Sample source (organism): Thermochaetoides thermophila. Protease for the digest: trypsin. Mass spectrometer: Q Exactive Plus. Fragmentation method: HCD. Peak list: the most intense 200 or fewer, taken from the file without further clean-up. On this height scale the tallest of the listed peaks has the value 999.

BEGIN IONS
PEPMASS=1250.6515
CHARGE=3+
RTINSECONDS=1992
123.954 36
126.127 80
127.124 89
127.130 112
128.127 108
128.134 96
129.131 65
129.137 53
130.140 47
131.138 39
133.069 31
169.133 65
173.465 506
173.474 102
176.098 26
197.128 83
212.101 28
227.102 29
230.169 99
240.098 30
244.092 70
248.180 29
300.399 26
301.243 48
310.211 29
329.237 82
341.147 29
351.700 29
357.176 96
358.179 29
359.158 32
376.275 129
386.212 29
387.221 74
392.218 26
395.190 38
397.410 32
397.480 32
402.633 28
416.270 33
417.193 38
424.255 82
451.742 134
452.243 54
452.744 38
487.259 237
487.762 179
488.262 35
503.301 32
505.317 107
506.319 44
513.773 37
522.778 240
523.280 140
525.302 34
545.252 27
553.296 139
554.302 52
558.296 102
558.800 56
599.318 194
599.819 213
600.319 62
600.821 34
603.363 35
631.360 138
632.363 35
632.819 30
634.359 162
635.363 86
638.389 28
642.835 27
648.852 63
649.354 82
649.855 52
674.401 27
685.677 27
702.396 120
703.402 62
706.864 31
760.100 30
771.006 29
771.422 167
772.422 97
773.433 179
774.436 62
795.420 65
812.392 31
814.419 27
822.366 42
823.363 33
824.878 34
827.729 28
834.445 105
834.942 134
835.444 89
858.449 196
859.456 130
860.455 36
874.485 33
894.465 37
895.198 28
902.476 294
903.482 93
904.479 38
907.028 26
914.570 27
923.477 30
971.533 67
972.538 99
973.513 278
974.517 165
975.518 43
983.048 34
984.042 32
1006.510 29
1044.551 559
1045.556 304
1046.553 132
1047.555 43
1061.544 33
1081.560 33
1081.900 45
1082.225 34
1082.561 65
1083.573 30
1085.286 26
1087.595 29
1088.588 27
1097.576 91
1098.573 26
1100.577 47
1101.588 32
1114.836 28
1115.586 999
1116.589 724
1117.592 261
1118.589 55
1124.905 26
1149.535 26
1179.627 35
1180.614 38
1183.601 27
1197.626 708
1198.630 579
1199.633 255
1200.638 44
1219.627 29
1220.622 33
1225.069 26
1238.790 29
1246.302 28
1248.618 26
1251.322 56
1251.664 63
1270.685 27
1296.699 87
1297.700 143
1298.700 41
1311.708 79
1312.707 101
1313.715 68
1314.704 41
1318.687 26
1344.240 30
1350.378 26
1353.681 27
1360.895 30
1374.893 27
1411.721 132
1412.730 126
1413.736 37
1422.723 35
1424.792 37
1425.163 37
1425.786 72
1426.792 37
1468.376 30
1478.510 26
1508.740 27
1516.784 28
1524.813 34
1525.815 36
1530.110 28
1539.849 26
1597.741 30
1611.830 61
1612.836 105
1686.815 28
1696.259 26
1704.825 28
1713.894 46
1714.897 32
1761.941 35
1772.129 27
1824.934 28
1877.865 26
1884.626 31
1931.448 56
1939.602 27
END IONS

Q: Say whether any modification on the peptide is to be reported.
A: Yes. To be listed: a TMT 6/10/11-plex tag on the N-terminus and a TMT 6/10/11-plex tag on K31.

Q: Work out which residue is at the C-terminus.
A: K (lysine).

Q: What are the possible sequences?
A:
  [+229.1629]-VSSQAAEAAAPVLNELEQTSLDVPELSHEEK[+229.1629], almost certain, 99%

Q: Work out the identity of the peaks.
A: y1 = 376.28 | y2 = 505.32 | y3 = 634.36 | y4 = 771.42 | y4++ = 386.21 | y5 = 858.45 | y6 = 971.53 | y7 = 1100.58 | y8 = 1197.63 | y8++ = 599.32 | y9 = 1296.70 | y9++ = 648.85 | y10 = 1411.72 | y11 = 1524.81 | y12 = 1611.83 | b1 = 329.24 | b2 = 416.27 | b3 = 503.30 | b4 = 631.36 | b5 = 702.40 | b6 = 773.43 | b7 = 902.48 | b8 = 973.51 | b9 = 1044.55 | b10 = 1115.59 | b12 = 1311.71 | b13 = 1424.79 | y8-H2O = 1179.63 | b10-H2O = 1097.58 | a1 = 301.24 | a4 = 603.36 | a5 = 674.40 | a7 = 874.49 | a10 = 1087.60 | int. PV-CO = 169.13 | int. PV = 197.13 | int. PE = 227.10 | int. NE = 244.09 | int. PVL = 310.21 | int. EQT-H2O = 341.15 | int. LNE = 357.18 | int. EQT = 359.16 | int. PVLN = 424.26 | int. PVLNE = 553.30 | cleaved tag = 230.17 | reporter ion = 126.13 | reporter ion = 127.12 | reporter ion = 127.13 | reporter ion = 128.13 | reporter ion = 128.13 | reporter ion = 129.13 | reporter ion = 129.14 | reporter ion = 130.14 | reporter ion = 131.14 | int. LNE iso1 = 358.18 | y2 iso1 = 506.32 | int. PVLNE iso1 = 554.30 | y8++ iso1 = 599.82 | y8++ iso2 = 600.32 | y8++ iso3 = 600.82 | b4 iso1 = 632.36 | y3 iso1 = 635.36 | y9++ iso1 = 649.35 | y9++ iso2 = 649.86 | b5 iso1 = 703.40 | y4 iso1 = 772.42 | b6 iso1 = 774.44 | y5 iso1 = 859.46 | y5 iso2 = 860.46 | b7 iso1 = 903.48 | b7 iso2 = 904.48 | b8 iso1 = 974.52 | b8 iso2 = 975.52 | b9 iso1 = 1045.56 | b9 iso2 = 1046.55 | b9 iso3 = 1047.56 | b10-H2O iso1 = 1098.57 | y7 iso1 = 1101.59 | b10 iso1 = 1116.59 | b10 iso2 = 1117.59 | b10 iso3 = 1118.59 | y8 iso1 = 1198.63 | y8 iso2 = 1199.63 | y8 iso3 = 1200.64 | b12 iso1 = 1312.71 | b12 iso2 = 1313.72 | y10 iso1 = 1412.73 | y10 iso2 = 1413.74 | y11 iso1 = 1525.82 | y12 iso1 = 1612.84

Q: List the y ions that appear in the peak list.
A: y1, y2, y3, y4, y5, y6, y7, y8, y9, y10, y11 and y12.